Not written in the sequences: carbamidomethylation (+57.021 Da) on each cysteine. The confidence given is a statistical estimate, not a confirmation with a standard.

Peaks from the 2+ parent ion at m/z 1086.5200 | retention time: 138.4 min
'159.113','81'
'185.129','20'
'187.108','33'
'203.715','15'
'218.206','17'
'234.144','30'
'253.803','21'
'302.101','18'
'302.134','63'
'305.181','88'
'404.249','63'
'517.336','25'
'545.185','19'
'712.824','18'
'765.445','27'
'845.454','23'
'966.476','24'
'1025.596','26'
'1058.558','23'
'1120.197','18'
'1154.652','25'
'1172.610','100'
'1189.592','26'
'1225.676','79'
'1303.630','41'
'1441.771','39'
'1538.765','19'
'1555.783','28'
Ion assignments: a(2) (159.113), b(2) (187.108), y(2) (234.144), b(3) (302.134), y(3) (305.181), y(4) (404.249), y(5) (517.336), y(7) (765.445), y(9) (1025.596), y(10) (1154.652), y(11) (1225.676), y(13) (1441.771), y(14)-NH3 (1538.765), y(14) (1555.783)
Leading candidate: SVDADENSEAEFLTFLVASK (99%)
Precursor error: -0.7 ppm | Matched intensity: 62% | Protein match: Cholesterol side-chain cleavage enzyme, mitochondrial (NEMVEDRAFT_v1g176042, A7T0U6) | Residues: 219-238

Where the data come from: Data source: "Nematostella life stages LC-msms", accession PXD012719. Origin (species): Nematostella vectensis. The peptides come from proteins digested with trypsin. The measurements used Q Exactive as the mass spectrometer and HCD for fragmentation.